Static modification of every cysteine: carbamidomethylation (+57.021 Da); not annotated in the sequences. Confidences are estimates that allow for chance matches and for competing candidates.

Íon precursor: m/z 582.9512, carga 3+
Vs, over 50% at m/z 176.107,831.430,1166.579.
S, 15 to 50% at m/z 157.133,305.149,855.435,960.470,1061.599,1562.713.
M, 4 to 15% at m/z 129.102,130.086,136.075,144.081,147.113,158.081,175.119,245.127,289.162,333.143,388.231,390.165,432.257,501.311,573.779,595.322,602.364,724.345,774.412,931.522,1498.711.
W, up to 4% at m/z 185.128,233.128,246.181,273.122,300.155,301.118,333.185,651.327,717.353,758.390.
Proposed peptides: unknown

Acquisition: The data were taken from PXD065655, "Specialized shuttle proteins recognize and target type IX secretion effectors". Sample species: Flavobacterium johnsoniae. Cells cross-linked with DSSO, lysed in DDM, anti-GFP agarose pull-down, short SDS-PAGE stacking, in-gel trypsin digest; nanoLC C18 50 cm, Q Exactive Plus, data-dependent top-10 HCD, label-free quantification. Sample details: strain: CJ1827 (streptomycin-resistant derivative of ATCC 17061); material: cell lysate; medium: Casitone Yeast Extract (CYE); extract: anti-GFP co-immunoprecipitation after DSSO cross-linking. Peptides were generated by digestion with trypsin. The experiment used Q Exactive Plus as its mass spectrometer. Fragment peaks have been charge-reduced to 1+ wherever their charge could be determined.